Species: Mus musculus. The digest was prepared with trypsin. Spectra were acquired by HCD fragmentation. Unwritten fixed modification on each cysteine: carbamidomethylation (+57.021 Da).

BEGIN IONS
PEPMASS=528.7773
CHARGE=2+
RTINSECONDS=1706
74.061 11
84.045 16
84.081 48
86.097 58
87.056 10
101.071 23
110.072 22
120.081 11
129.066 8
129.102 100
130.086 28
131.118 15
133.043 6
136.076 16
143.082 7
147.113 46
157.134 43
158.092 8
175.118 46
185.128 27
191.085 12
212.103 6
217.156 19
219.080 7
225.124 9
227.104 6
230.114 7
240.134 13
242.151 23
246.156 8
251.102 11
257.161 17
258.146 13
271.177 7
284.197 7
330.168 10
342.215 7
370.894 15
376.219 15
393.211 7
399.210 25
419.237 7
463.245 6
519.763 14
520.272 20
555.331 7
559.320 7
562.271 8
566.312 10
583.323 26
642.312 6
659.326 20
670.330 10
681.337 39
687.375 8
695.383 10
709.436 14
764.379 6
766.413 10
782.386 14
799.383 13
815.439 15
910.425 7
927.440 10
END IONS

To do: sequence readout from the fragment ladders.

The precursor's neutral mass is 1055.540 Da, given m/z 528.7773 and charge 2+.

b ions, from the N-terminus, starting at a proton (1.007):
b 419.237: +418.230 = a stretch of undetermined residues
b 566.312: +147.075 = F
b 681.337: +115.025 = D
b 782.386: +101.049 = T
b 910.425: +128.039 = Q
The whole peptide (MH+ - H2O) lies 128.11 above the last b ion, matching K

What the steps support is [418.230 Da]FDTQK; they leave the rest open.

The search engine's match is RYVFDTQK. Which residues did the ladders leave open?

The gap of 418.230 is RYV, calculated 418.233.
Total: 1055.540 Da calculated, 1055.540 Da from the precursor.

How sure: confident
Fragment matches: {"imm(T)": 74.061, "imm(Q-NH3)": 84.045, "imm(K-NH3)": 84.081, "imm(Q)": 101.071, "imm(F)": 120.081, "y1-H2O": 129.102, "y1-NH3": 130.086, "imm(Y)": 136.076, "y1": 147.113, "y2-H2O": 257.161, "y2-NH3": 258.146, "y3": 376.219, "b3": 419.237, "precursor-H2O²⁺": 519.763, "precursor-NH3²⁺": 520.272, "b4": 566.312, "b5": 681.337, "b6-H2O": 764.379, "b6": 782.386, "b7": 910.425}